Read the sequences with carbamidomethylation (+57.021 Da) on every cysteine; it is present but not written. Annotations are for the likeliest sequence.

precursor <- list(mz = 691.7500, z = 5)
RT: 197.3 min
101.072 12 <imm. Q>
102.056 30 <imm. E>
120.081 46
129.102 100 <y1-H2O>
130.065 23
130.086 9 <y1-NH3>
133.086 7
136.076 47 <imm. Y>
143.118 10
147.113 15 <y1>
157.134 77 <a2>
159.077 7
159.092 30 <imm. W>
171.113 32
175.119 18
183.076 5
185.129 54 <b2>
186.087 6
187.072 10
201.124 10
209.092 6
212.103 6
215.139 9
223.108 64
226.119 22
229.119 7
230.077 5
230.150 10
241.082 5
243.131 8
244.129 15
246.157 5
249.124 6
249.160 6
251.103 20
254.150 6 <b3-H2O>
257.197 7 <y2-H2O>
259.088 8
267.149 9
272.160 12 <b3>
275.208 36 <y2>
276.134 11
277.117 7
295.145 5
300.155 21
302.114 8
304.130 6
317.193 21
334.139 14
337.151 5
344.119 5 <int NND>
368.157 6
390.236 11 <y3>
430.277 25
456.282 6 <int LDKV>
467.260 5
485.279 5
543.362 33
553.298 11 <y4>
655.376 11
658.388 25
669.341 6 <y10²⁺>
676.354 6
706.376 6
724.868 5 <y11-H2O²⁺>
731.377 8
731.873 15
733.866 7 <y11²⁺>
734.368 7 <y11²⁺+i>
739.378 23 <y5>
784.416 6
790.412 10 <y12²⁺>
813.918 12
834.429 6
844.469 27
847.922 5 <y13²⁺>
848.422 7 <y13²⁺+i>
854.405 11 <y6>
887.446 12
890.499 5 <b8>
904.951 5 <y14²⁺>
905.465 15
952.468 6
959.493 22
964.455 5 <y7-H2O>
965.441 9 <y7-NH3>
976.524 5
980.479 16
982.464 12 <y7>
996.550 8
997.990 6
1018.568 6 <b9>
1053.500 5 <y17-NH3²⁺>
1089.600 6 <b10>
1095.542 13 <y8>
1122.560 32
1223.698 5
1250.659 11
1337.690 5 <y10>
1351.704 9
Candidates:
#1 LASYLDKVQALEEANNDLENKIQDWYDKK with an M+1 precursor: strong
Modifications: none | Monoisotopic mass: 3452.7100 Da | Explained intensity: 43% | Protein: Keratin, type I cytoskeletal 9 (KRT9, P35527) | Precursor neutral mass: 3453.714 Da (M+1 peak) | Residues whose order the peaks leave open: L1-A2, Y4-V8, L11-N15, N20-K21

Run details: Sample source (organism): Homo sapiens. Sample details: material: peripheral blood mononuclear cells; treatment: untreated control; extract: nuclear proteins; method: Q Exactive LC-MS/MS. Proteolysis was carried out with trypsin. Precursors were fragmented using HCD.